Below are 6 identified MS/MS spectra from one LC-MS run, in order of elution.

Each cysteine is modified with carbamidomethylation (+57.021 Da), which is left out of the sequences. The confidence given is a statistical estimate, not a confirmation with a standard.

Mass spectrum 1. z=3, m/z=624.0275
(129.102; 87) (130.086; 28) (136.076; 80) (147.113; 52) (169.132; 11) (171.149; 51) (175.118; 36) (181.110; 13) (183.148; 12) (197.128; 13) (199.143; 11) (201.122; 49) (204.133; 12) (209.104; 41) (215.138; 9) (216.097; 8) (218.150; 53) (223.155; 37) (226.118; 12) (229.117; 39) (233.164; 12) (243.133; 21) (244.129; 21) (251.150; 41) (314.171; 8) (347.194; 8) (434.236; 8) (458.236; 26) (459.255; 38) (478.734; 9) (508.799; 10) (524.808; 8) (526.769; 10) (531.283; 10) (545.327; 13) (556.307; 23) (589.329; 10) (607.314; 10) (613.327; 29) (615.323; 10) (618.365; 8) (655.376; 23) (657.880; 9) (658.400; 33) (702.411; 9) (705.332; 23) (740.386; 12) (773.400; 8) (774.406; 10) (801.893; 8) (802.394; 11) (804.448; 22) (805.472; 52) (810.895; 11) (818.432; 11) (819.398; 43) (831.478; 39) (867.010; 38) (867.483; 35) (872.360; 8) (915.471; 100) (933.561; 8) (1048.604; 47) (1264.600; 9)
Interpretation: HAIQRPLSLIQGPPGTGK
Posterior probability: 90%
Runners-up: n/a
Ions assigned:
(129.102; 87)(y(1)-H2O) (130.086; 28)(y(1)-NH3) (136.076; 80)(unknown) (147.113; 52)(y(1)) (169.132; 11)(unknown) (171.149; 51)(unknown) (175.118; 36)(unknown) (181.110; 13)(a(2)) (183.148; 12)(unknown) (197.128; 13)(unknown) (199.143; 11)(unknown) (201.122; 49)(unknown) (204.133; 12)(y(2)) (209.104; 41)(b(2)) (215.138; 9)(unknown) (216.097; 8)(int GTG) (218.150; 53)(unknown) (223.155; 37)(unknown) (226.118; 12)(unknown) (229.117; 39)(unknown) (233.164; 12)(unknown) (243.133; 21)(unknown) (244.129; 21)(unknown) (251.150; 41)(unknown) (314.171; 8)(unknown) (347.194; 8)(unknown) (434.236; 8)(unknown) (458.236; 26)(unknown) (459.255; 38)(y(5)) (478.734; 9)(unknown) (508.799; 10)(b(9)²⁺) (524.808; 8)(unknown) (526.769; 10)(unknown) (531.283; 10)(unknown) (545.327; 13)(unknown) (556.307; 23)(y(6)) (589.329; 10)(b(5)-NH3) (607.314; 10)(unknown) (613.327; 29)(y(7)) (615.323; 10)(unknown) (618.365; 8)(unknown) (655.376; 23)(unknown) (657.880; 9)(b(12)²⁺) (658.400; 33)(unknown) (702.411; 9)(y(14)-NH3²⁺) (705.332; 23)(unknown) (740.386; 12)(unknown) (773.400; 8)(unknown) (774.406; 10)(unknown) (801.893; 8)(unknown) (802.394; 11)(unknown) (804.448; 22)(unknown) (805.472; 52)(unknown) (810.895; 11)(unknown) (818.432; 11)(unknown) (819.398; 43)(unknown) (831.478; 39)(y(16)²⁺) (867.010; 38)(y(17)²⁺) (867.483; 35)(unknown) (872.360; 8)(unknown) (915.471; 100)(unknown) (933.561; 8)(unknown) (1048.604; 47)(unknown) (1264.600; 9)(unknown)

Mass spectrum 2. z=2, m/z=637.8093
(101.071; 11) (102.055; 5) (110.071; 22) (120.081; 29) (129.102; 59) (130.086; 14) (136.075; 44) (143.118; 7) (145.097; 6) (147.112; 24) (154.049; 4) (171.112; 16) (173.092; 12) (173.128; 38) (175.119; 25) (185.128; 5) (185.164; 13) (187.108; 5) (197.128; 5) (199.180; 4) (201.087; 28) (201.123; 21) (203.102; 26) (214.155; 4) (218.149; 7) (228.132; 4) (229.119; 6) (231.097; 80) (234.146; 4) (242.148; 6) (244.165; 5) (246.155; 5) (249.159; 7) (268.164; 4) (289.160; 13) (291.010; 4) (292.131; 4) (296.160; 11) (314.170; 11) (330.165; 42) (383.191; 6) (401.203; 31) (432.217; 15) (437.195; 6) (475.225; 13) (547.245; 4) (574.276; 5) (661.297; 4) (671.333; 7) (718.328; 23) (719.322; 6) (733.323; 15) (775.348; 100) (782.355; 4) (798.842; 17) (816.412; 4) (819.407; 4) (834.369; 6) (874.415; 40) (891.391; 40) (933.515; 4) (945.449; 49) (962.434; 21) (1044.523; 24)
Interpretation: TEVAVGGWGEGGR
Posterior probability: 99%
Runners-up: n/a
Ions assigned:
(101.071; 11)(unknown) (102.055; 5)(Imm-E) (110.071; 22)(unknown) (120.081; 29)(unknown) (129.102; 59)(unknown) (130.086; 14)(unknown) (136.075; 44)(unknown) (143.118; 7)(int VA-CO) (145.097; 6)(unknown) (147.112; 24)(unknown) (154.049; 4)(unknown) (171.112; 16)(int VA) (173.092; 12)(unknown) (173.128; 38)(unknown) (175.119; 25)(y(1)) (185.128; 5)(unknown) (185.164; 13)(unknown) (187.108; 5)(unknown) (197.128; 5)(unknown) (199.180; 4)(unknown) (201.087; 28)(unknown) (201.123; 21)(int EV-CO) (203.102; 26)(a(2)) (214.155; 4)(unknown) (218.149; 7)(unknown) (228.132; 4)(int AVG) (229.119; 6)(int EV) (231.097; 80)(b(2)) (234.146; 4)(unknown) (242.148; 6)(unknown) (244.165; 5)(unknown) (246.155; 5)(unknown) (249.159; 7)(unknown) (268.164; 4)(unknown) (289.160; 13)(y(3)) (291.010; 4)(unknown) (292.131; 4)(unknown) (296.160; 11)(unknown) (314.170; 11)(unknown) (330.165; 42)(b(3)) (383.191; 6)(b(4)-H2O) (401.203; 31)(b(4)) (432.217; 15)(unknown) (437.195; 6)(unknown) (475.225; 13)(y(5)) (547.245; 4)(unknown) (574.276; 5)(unknown) (661.297; 4)(unknown) (671.333; 7)(unknown) (718.328; 23)(y(7)) (719.322; 6)(unknown) (733.323; 15)(unknown) (775.348; 100)(y(8)) (782.355; 4)(unknown) (798.842; 17)(unknown) (816.412; 4)(unknown) (819.407; 4)(unknown) (834.369; 6)(unknown) (874.415; 40)(y(9)) (891.391; 40)(unknown) (933.515; 4)(unknown) (945.449; 49)(y(10)) (962.434; 21)(unknown) (1044.523; 24)(y(11))
Probable co-eluting peptide: EALAGTWDGEAR (2+), giving 201.087 b(2) | 246.155 y(2) | 314.170 b(3) | 432.217 y(4) | 547.245 y(5) | 733.323 y(6) | 834.369 y(7) | 891.391 y(8) | 962.434 y(9)

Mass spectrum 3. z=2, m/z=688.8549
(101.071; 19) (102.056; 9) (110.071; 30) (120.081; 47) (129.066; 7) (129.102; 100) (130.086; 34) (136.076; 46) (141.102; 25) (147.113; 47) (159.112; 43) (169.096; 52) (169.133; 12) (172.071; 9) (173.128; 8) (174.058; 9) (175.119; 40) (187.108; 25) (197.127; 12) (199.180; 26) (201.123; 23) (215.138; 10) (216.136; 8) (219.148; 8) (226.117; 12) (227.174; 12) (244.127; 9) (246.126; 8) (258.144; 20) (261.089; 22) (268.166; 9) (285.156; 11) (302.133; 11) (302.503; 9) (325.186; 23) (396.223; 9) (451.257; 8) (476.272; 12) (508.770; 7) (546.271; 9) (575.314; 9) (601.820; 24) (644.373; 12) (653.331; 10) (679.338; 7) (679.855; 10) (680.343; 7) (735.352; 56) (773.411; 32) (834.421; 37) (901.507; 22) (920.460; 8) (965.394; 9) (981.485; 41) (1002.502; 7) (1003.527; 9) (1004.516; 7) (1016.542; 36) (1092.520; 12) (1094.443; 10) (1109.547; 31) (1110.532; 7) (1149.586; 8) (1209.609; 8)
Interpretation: APVQFVGSDSIEK
Posterior probability: 99%
Runners-up: n/a
Ions assigned:
(101.071; 19)(Imm-Q) (102.056; 9)(Imm-E) (110.071; 30)(unknown) (120.081; 47)(Imm-F) (129.066; 7)(unknown) (129.102; 100)(y(1)-H2O) (130.086; 34)(y(1)-NH3) (136.076; 46)(unknown) (141.102; 25)(a(2)) (147.113; 47)(y(1)) (159.112; 43)(unknown) (169.096; 52)(b(2)) (169.133; 12)(unknown) (172.071; 9)(unknown) (173.128; 8)(unknown) (174.058; 9)(unknown) (175.119; 40)(unknown) (187.108; 25)(unknown) (197.127; 12)(unknown) (199.180; 26)(unknown) (201.123; 23)(unknown) (215.138; 10)(unknown) (216.136; 8)(unknown) (219.148; 8)(unknown) (226.117; 12)(int VGS-H2O) (227.174; 12)(unknown) (244.127; 9)(int VGS) (246.126; 8)(unknown) (258.144; 20)(y(2)-H2O) (261.089; 22)(unknown) (268.166; 9)(b(3)) (285.156; 11)(unknown) (302.133; 11)(unknown) (302.503; 9)(unknown) (325.186; 23)(int PVQ) (396.223; 9)(b(4)) (451.257; 8)(unknown) (476.272; 12)(y(4)) (508.770; 7)(unknown) (546.271; 9)(y(10)-H2O²⁺) (575.314; 9)(unknown) (601.820; 24)(unknown) (644.373; 12)(unknown) (653.331; 10)(y(12)²⁺) (679.338; 7)(unknown) (679.855; 10)(parent-H2O²⁺) (680.343; 7)(parent-NH3²⁺) (735.352; 56)(y(7)) (773.411; 32)(unknown) (834.421; 37)(y(8)) (901.507; 22)(unknown) (920.460; 8)(unknown) (965.394; 9)(unknown) (981.485; 41)(y(9)) (1002.502; 7)(unknown) (1003.527; 9)(unknown) (1004.516; 7)(unknown) (1016.542; 36)(unknown) (1092.520; 12)(y(10)-NH3) (1094.443; 10)(unknown) (1109.547; 31)(y(10)) (1110.532; 7)(unknown) (1149.586; 8)(unknown) (1209.609; 8)(unknown)

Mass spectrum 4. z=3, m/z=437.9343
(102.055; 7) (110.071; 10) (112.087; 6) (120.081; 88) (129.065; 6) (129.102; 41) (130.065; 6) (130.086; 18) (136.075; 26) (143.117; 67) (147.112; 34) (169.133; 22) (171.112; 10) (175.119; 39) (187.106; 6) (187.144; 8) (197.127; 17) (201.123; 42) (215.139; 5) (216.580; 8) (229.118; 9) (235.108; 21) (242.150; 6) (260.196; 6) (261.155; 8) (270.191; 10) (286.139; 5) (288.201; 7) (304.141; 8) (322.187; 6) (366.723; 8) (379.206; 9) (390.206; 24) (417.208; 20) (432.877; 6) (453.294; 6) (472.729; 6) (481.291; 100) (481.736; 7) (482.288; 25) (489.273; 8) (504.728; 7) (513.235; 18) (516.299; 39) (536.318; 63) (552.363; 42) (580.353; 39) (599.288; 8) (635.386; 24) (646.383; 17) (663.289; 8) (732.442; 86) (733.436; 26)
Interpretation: RIPNVPVTLFR
Posterior probability: 99%
Runners-up: n/a
Ions assigned:
(102.055; 7)(unknown) (110.071; 10)(unknown) (112.087; 6)(Imm-R-NH3) (120.081; 88)(Imm-F) (129.065; 6)(unknown) (129.102; 41)(unknown) (130.065; 6)(unknown) (130.086; 18)(unknown) (136.075; 26)(unknown) (143.117; 67)(unknown) (147.112; 34)(unknown) (169.133; 22)(int VP-CO) (171.112; 10)(unknown) (175.119; 39)(y(1)) (187.106; 6)(unknown) (187.144; 8)(int TL-CO) (197.127; 17)(int VP) (201.123; 42)(int VT) (215.139; 5)(int TL) (216.580; 8)(unknown) (229.118; 9)(unknown) (235.108; 21)(unknown) (242.150; 6)(unknown) (260.196; 6)(unknown) (261.155; 8)(unknown) (270.191; 10)(b(2)) (286.139; 5)(unknown) (288.201; 7)(unknown) (304.141; 8)(unknown) (322.187; 6)(y(2)) (366.723; 8)(y(6)²⁺) (379.206; 9)(unknown) (390.206; 24)(unknown) (417.208; 20)(unknown) (432.877; 6)(unknown) (453.294; 6)(a(4)) (472.729; 6)(unknown) (481.291; 100)(b(4)) (481.736; 7)(unknown) (482.288; 25)(unknown) (489.273; 8)(unknown) (504.728; 7)(unknown) (513.235; 18)(unknown) (516.299; 39)(unknown) (536.318; 63)(y(4)) (552.363; 42)(a(5)) (580.353; 39)(b(5)) (599.288; 8)(unknown) (635.386; 24)(y(5)) (646.383; 17)(unknown) (663.289; 8)(unknown) (732.442; 86)(y(6)) (733.436; 26)(unknown)

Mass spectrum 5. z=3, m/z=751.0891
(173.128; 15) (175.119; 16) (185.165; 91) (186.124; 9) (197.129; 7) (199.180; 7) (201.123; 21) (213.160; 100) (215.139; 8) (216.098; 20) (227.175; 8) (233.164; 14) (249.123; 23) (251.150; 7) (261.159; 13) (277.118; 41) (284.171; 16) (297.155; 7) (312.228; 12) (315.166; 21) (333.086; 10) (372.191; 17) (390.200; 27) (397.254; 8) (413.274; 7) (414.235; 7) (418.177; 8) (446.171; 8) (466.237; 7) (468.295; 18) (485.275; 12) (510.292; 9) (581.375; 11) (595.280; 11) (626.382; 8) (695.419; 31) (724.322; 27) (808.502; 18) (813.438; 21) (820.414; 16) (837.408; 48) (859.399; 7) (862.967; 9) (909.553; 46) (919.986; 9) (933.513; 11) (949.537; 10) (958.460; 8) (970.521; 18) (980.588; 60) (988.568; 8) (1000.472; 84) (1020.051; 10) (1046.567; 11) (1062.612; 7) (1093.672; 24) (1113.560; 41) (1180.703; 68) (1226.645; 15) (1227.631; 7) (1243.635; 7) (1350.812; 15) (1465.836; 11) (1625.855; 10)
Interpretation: VLVTNVCDGISLATINLALHK
Posterior probability: 99%
Runners-up: n/a
Ions assigned:
(173.128; 15)(int VT-CO) (175.119; 16)(unknown) (185.165; 91)(a(2)) (186.124; 9)(unknown) (197.129; 7)(int TI-H2O) (199.180; 7)(unknown) (201.123; 21)(int VT) (213.160; 100)(b(2)) (215.139; 8)(int TI) (216.098; 20)(int TN) (227.175; 8)(unknown) (233.164; 14)(unknown) (249.123; 23)(unknown) (251.150; 7)(int LH) (261.159; 13)(unknown) (277.118; 41)(unknown) (284.171; 16)(y(2)) (297.155; 7)(int VTN-H2O) (312.228; 12)(b(3)) (315.166; 21)(int VTN) (333.086; 10)(int CDG) (372.191; 17)(unknown) (390.200; 27)(unknown) (397.254; 8)(y(3)) (413.274; 7)(b(4)) (414.235; 7)(int VTNV) (418.177; 8)(unknown) (446.171; 8)(int CDGI) (466.237; 7)(unknown) (468.295; 18)(y(4)) (485.275; 12)(unknown) (510.292; 9)(b(5)-NH3) (581.375; 11)(y(5)) (595.280; 11)(unknown) (626.382; 8)(b(6)) (695.419; 31)(y(6)) (724.322; 27)(unknown) (808.502; 18)(y(7)) (813.438; 21)(y(15)²⁺) (820.414; 16)(unknown) (837.408; 48)(unknown) (859.399; 7)(unknown) (862.967; 9)(y(16)²⁺) (909.553; 46)(y(8)) (919.986; 9)(y(17)²⁺) (933.513; 11)(unknown) (949.537; 10)(unknown) (958.460; 8)(b(9)) (970.521; 18)(y(18)²⁺) (980.588; 60)(y(9)) (988.568; 8)(unknown) (1000.472; 84)(unknown) (1020.051; 10)(y(19)²⁺) (1046.567; 11)(unknown) (1062.612; 7)(unknown) (1093.672; 24)(y(10)) (1113.560; 41)(unknown) (1180.703; 68)(y(11)) (1226.645; 15)(unknown) (1227.631; 7)(unknown) (1243.635; 7)(unknown) (1350.812; 15)(y(13)) (1465.836; 11)(y(14)) (1625.855; 10)(y(15))
Probable co-eluting peptide: EFLLYLEEYQR (2+), giving 175.119 y(1) | 277.118 b(2) | 390.200 b(3) | 466.237 y(3) | 595.280 y(4) | 724.322 y(5) | 837.408 y(6) | 1000.472 y(7) | 1113.560 y(8) | 1226.645 y(9)

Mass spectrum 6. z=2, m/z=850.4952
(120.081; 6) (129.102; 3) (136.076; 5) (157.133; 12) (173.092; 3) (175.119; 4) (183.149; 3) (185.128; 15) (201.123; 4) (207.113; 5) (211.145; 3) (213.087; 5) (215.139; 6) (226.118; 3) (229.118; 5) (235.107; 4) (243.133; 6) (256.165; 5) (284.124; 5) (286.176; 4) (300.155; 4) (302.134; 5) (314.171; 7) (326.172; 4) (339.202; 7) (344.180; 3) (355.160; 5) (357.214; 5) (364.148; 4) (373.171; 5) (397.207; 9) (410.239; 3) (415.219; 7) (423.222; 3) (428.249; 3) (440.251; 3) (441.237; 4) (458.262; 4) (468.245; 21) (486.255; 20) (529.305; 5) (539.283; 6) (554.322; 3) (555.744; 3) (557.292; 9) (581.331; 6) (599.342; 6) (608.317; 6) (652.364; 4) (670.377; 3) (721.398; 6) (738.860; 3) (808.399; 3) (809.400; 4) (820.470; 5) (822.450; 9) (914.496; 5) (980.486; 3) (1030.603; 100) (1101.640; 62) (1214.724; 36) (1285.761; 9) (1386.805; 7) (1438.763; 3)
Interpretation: ALETAIAPIVIFATNR
Posterior probability: 99%
Runners-up: n/a
Ions assigned:
(120.081; 6)(Imm-F) (129.102; 3)(unknown) (136.076; 5)(unknown) (157.133; 12)(a(2)) (173.092; 3)(int TA) (175.119; 4)(y(1)) (183.149; 3)(int PI-CO) (185.128; 15)(b(2)) (201.123; 4)(unknown) (207.113; 5)(unknown) (211.145; 3)(int PI) (213.087; 5)(unknown) (215.139; 6)(int LE-CO) (226.118; 3)(unknown) (229.118; 5)(unknown) (235.107; 4)(unknown) (243.133; 6)(int LE) (256.165; 5)(int AIA) (284.124; 5)(int ETA-H2O) (286.176; 4)(a(3)) (300.155; 4)(unknown) (302.134; 5)(int ETA) (314.171; 7)(b(3)) (326.172; 4)(int LET-H2O) (339.202; 7)(unknown) (344.180; 3)(int LET) (355.160; 5)(unknown) (357.214; 5)(int TAIA) (364.148; 4)(unknown) (373.171; 5)(unknown) (397.207; 9)(b(4)-H2O) (410.239; 3)(unknown) (415.219; 7)(b(4)) (423.222; 3)(unknown) (428.249; 3)(unknown) (440.251; 3)(unknown) (441.237; 4)(unknown) (458.262; 4)(a(5)) (468.245; 21)(b(5)-H2O) (486.255; 20)(b(5)) (529.305; 5)(unknown) (539.283; 6)(unknown) (554.322; 3)(unknown) (555.744; 3)(unknown) (557.292; 9)(unknown) (581.331; 6)(b(6)-H2O) (599.342; 6)(b(6)) (608.317; 6)(y(5)) (652.364; 4)(b(7)-H2O) (670.377; 3)(b(7)) (721.398; 6)(y(6)) (738.860; 3)(unknown) (808.399; 3)(unknown) (809.400; 4)(unknown) (820.470; 5)(y(7)) (822.450; 9)(unknown) (914.496; 5)(unknown) (980.486; 3)(unknown) (1030.603; 100)(y(9)) (1101.640; 62)(y(10)) (1214.724; 36)(y(11)) (1285.761; 9)(y(12)) (1386.805; 7)(y(13)) (1438.763; 3)(unknown)

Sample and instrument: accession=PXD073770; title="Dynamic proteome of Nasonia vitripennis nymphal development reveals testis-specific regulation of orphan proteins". This sample is of Nasonia vitripennis origin. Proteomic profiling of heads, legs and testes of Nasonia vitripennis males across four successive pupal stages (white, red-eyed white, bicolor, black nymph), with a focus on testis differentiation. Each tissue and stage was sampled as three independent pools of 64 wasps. Digestion enzyme: trypsin. Acquisition was done on Q Exactive HF.